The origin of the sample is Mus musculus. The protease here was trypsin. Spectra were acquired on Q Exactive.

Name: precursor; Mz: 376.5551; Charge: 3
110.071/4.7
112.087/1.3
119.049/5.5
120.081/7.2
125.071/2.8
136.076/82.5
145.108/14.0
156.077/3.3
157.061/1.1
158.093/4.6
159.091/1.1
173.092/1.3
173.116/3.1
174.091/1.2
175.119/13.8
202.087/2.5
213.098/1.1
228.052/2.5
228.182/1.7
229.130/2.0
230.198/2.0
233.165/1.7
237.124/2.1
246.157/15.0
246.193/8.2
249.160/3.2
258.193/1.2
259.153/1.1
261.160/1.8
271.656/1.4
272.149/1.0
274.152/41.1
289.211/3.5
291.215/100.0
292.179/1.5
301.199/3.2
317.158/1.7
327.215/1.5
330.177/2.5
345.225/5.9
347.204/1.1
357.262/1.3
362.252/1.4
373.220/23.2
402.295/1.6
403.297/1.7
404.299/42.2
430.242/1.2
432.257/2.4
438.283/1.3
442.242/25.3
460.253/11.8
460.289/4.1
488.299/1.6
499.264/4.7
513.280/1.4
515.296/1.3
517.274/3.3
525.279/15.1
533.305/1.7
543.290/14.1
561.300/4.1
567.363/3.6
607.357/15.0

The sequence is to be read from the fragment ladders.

A neutral mass of 1126.643 Da follows from the precursor at m/z 376.5551 with charge 3+.

y ions: C-terminus first, starting mass water plus a proton (19.018):
y1 291.215: +272.197 = K(+144.10)
y2 404.299: +113.084 = L/I
y3 567.363: +163.064 = Y
Remainder from the last y ion to MH+: 560.29 = an open gap

b ladder as read from the N-terminus, with a proton (1.007) as the base:
b1 274.152: +273.145 = E with the terminal +144.10
b2 373.220: +99.068 = V
b3 460.253: +87.033 = S
b4 561.300: +101.047 = T
Interval from the last b ion to the full peptide (MH+ less H2O): 548.34 = an open gap

(itraq4)-EVSTYIK(itraq4) is the matched peptide, and its calculated mass is 1126.648 Da. The steps do not tell L from I, so the letters chosen there are not shown by the ladders.

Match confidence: very strong
Explained peaks: {"y1": 291.215, "y2": 404.299, "y3": 567.363, "b1": 274.152, "b2": 373.220, "b3": 460.253, "b4": 561.300, "b3-H2O": 442.242, "b4-H2O": 543.290, "a1": 246.157, "a2": 345.225, "a3": 432.257, "a4": 533.305, "Y immonium": 136.076, "tag ion": 145.108}